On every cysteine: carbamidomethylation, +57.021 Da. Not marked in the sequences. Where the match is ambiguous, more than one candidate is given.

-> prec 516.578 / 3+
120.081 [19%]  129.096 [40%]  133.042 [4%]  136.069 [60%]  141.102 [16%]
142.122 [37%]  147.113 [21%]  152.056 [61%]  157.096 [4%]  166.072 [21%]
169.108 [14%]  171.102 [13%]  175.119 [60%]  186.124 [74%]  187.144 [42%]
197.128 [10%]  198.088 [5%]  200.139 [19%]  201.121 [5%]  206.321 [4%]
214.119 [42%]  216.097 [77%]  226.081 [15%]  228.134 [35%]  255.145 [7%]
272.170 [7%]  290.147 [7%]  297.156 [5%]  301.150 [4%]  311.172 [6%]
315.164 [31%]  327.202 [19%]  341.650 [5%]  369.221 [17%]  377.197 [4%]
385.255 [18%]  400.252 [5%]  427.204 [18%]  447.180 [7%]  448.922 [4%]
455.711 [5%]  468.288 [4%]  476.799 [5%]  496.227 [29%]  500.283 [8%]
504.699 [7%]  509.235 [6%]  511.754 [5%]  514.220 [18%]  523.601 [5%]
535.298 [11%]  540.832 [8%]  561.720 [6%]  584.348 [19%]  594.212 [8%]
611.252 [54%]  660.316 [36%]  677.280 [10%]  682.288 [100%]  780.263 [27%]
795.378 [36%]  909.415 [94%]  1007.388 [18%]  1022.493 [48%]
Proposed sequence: ITNVINLADS[+79.9663]HDR, probability 0.99
Mods: phosphorylation on S10; Formula: C61H103N20O25P; Calculated monoisotopic mass: 1546.7141 Da; Explained intensity: 62%; Backbone bonds with an ion: 7 of 12; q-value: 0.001; Organism: Homo sapiens; Observed mass: 1546.712 Da; Peptide ends: one end was not made by the enzyme; Residues whose order the peaks leave open: I1-I5, A8-D9
Peaks accounted for:
y1: 175.119
y2: 290.147
y3: 427.204
y4: 594.212
y6: 780.263
y7²⁺: 447.180
y8: 1007.388
y4-H3PO4: 496.227
y5-H3PO4: 611.252
y6-H3PO4: 682.288
y6-H3PO4²⁺: 341.650
y7-H3PO4: 795.378
y8-H3PO4: 909.415
y9-H3PO4: 1022.493
y9-H3PO4²⁺: 511.754
b2-H2O: 197.128
b3-H2O: 311.172
a2: 187.144
int NV-CO: 186.124
int TN-H2O: 198.088
int IN-CO: 200.139
int NV: 214.119
int TN: 216.097
int IN: 228.134
int TNV-H2O: 297.156
int TNV: 315.164
int NVI: 327.202

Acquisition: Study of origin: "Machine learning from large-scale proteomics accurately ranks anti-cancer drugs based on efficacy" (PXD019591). Material from Homo sapiens was analysed. Sample details: material: cancer cell line. Proteins were proteolysed with trypsin. Mass spectrometer: Q Exactive Plus.